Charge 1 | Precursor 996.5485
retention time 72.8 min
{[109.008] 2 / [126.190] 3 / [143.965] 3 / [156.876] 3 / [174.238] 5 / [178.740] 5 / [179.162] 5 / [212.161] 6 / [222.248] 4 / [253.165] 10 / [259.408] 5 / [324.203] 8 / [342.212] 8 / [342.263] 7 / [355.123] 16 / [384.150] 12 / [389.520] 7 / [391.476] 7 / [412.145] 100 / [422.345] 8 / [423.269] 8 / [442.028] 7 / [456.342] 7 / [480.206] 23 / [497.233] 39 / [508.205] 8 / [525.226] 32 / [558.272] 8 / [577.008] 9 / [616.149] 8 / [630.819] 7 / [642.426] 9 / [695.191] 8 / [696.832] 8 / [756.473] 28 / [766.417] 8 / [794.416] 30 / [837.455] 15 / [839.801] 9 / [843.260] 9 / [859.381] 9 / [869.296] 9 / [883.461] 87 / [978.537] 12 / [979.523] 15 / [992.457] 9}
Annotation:
| m/z | ion |
|---|---|
| 642.43 | y6 |
| 756.47 | y7 +N |
| 355.12 | b3 +[Gln->pyro-Glu]-QEN |
| 412.15 | b4 +G |
| 525.23 | b5 +L |
| 794.42 | b7 +LR |
| 508.21 | b5-NH3 |
| 384.15 | a4 |
| 497.23 | a5 |
| 766.42 | a7 |
| 978.54 | precursor-H2O |
| 979.52 | precursor-NH3 |
Hits:
1. [Gln->pyro-Glu]-QENGLLRAL [very high, 99%]
Modifications: cyclisation to pyroglutamate on the N-terminus
Chemical formula: C43H73N13O14
Calculated monoisotopic mass: 995.5400 Da
Intensity explained: 48%
Bonds covered: 5 of 8
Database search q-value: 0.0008
Protein match: TSC22 domain family protein 4 (TSC22D4, Q9Y3Q8)
Organism: Homo sapiens
Observed mass: 995.541 Da
Order not fixed by the main ion series: Q1-E2, L6-R7, A8-L9

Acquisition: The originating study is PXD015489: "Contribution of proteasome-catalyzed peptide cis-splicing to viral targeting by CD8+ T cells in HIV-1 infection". In terms of species, the sample is from Homo sapiens. Recorded for this sample: strain: C8166; material: T cell line cells; treatment: HIV-1 IIIB infection; extract: HLA class I-bound peptides (W6/32 immunoprecipitation). Digestion protocol: none (no protease). MS instrument: Orbitrap Fusion Lumos.